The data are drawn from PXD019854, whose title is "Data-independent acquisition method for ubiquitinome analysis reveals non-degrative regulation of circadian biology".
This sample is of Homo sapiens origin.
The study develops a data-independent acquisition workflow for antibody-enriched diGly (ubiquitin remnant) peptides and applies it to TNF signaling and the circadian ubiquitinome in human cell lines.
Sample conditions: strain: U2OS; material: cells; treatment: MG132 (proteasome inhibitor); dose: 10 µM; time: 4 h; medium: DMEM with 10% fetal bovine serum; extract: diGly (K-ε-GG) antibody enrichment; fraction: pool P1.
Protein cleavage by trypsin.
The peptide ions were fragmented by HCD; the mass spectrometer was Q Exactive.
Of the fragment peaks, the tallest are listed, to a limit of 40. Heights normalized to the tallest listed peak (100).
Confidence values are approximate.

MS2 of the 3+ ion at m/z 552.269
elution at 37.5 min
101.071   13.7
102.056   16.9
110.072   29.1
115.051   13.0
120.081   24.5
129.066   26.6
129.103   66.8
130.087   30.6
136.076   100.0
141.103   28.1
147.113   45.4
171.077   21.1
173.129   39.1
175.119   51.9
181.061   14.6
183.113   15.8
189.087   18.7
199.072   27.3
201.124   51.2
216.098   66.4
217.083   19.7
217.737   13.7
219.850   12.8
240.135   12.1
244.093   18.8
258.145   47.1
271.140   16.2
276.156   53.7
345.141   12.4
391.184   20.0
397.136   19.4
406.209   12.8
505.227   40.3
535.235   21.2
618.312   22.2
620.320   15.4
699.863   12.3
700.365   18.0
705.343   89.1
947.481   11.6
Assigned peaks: 147.113: y1 +K, 276.156: y2 +E, 391.184: y3 +D, 505.227: y4 +N, 618.312: y5 +L, 705.343: y6 +S, 947.481: y7 +K(gg), 216.098: b2 +TN, 345.141: b3 +E, 129.103: y1-H2O, 130.087: y1-NH3, 258.145: y2-H2O, 199.072: b2-NH3, 173.129: internal-SL-CO, 183.113: internal-SL-H2O, 189.087: internal-ES-CO, 201.124: internal-SL, 217.083: internal-ES, 244.093: internal-NE, 406.209: internal-YK(gg), 102.056: immonium E, 136.076: immonium Y
ID: TNESLYK(gg)SLNDEK
Chance of being right: 0.99
Runners-up: n/a
Modified residues: a diglycine remnant of ubiquitin on K7; Monoisotopic mass: 1653.7846 Da; Share of listed intensity explained: 69%; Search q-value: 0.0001; Observed mass: 1653.785 Da